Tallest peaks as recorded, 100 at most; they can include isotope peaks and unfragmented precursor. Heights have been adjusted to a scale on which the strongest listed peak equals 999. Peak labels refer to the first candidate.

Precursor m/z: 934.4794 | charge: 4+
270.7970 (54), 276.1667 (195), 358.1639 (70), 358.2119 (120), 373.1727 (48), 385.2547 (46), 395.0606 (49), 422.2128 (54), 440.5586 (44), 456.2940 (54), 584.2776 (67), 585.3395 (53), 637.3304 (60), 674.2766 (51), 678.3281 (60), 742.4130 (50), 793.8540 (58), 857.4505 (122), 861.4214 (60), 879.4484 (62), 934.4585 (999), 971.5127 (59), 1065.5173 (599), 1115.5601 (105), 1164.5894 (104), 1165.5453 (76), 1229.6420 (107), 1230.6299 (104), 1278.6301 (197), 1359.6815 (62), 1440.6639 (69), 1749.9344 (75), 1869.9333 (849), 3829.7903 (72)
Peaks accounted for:
m/z 276.17: y2
m/z 358.21: int PLF
m/z 373.17: b4
m/z 585.34: int PLFIN
m/z 637.33: y5
m/z 793.85: b17-H2O++
m/z 879.45: y7
m/z 1065.52: y9
m/z 1164.59: y10
m/z 1278.63: y11
Shortlist:
1) GDTVQGGSKPATM(+15.99)ETGAIVAVPLFINVGEEIFVDTR	60%
2) anything else	40%
Observed mass: 3733.888 Da

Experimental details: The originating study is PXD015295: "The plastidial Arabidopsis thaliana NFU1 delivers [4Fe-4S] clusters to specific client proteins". The biological material was derived from Arabidopsis thaliana. The sample: material: seedlings; time: 14 days; extract: anti-GFP co-immunoprecipitate. The protease used was trypsin. Instrument used: Q Exactive. Fragment m/z values are singly charged equivalents where a charge could be assigned, and as recorded otherwise.